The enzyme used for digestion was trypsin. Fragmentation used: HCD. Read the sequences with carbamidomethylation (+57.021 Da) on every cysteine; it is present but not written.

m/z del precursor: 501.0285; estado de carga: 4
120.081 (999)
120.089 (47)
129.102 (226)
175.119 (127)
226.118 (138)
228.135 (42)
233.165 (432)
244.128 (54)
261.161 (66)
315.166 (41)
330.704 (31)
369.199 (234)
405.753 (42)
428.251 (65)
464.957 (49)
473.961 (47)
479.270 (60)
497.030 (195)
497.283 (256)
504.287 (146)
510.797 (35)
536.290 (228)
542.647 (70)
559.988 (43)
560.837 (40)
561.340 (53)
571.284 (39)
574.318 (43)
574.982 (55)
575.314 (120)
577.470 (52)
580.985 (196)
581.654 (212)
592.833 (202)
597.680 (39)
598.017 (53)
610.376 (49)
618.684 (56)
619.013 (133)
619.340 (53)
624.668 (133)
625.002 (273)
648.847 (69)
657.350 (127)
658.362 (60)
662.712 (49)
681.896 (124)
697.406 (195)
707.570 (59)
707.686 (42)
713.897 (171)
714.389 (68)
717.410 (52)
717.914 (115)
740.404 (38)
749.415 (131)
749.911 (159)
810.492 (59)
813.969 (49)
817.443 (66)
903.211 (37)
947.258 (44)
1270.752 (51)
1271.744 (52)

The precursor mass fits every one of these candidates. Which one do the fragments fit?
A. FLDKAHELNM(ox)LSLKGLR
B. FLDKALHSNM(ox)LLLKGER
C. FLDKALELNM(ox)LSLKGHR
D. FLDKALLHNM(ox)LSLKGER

Option: C; peptide: FLDKALELNM(ox)LSLKGHR. Matched fragment ions of the b and y series: 9 for A, 10 for B, 19 for C and 10 for D.

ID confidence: very strong
Peak labels: {"175.119": "y1", "369.199": "y3", "610.376": "y5", "697.406": "y6", "810.492": "y7", "405.753": "y7++", "479.270": "y8++", "536.290": "y9++", "592.833": "y10++", "657.350": "y11++", "713.897": "y12++", "749.415": "y13++", "542.647": "y14+++", "580.985": "y15+++", "618.684": "y16+++", "261.161": "b2", "504.287": "b4", "575.314": "b5", "817.443": "b7", "560.837": "y10-CH4SO++", "648.847": "y11-NH3++", "681.896": "y12-CH4SO++", "717.410": "y13-CH4SO++", "740.404": "y13-H2O++", "244.128": "b4-NH3++", "233.165": "a2", "228.135": "int(LN)", "315.166": "int(DKA)", "428.251": "int(LDKA)", "120.081": "imm F", "561.340": "y10-CH4SO++ iso1", "749.911": "y13++ iso1"}